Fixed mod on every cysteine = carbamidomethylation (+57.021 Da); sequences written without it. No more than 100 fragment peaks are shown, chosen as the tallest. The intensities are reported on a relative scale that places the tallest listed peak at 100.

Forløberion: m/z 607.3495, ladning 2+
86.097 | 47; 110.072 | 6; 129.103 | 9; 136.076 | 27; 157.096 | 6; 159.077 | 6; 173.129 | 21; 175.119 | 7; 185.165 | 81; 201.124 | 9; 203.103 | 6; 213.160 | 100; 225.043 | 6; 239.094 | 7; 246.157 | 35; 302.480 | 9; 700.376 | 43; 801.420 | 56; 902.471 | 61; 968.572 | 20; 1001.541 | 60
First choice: LVVTTGGTGVGPR [90%]
PTMs: none
Monoisotopic mass: 1212.6826 Da
Error: +1.5 ppm
Cleavages seen: 5 of 12
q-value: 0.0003
Order not fixed by the main ion series: L1-V2, G6-P12
Identified fragments: 175.119 y(1), 700.376 y(8), 801.420 y(9), 902.471 y(10), 1001.541 y(11), 213.160 b(2), 185.165 a(2), 129.103 int(GV-CO), 157.096 int(GV), 159.077 int(TG), 173.129 int(VT-CO), 201.124 int(VT), 203.103 int(TT), 86.097 L/I immonium

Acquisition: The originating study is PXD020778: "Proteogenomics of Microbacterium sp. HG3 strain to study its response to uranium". Sample from Microbacterium sp. Recorded for this sample: strain: HG3. The peptides result from digestion with trypsin. Data acquired on Q Exactive HF.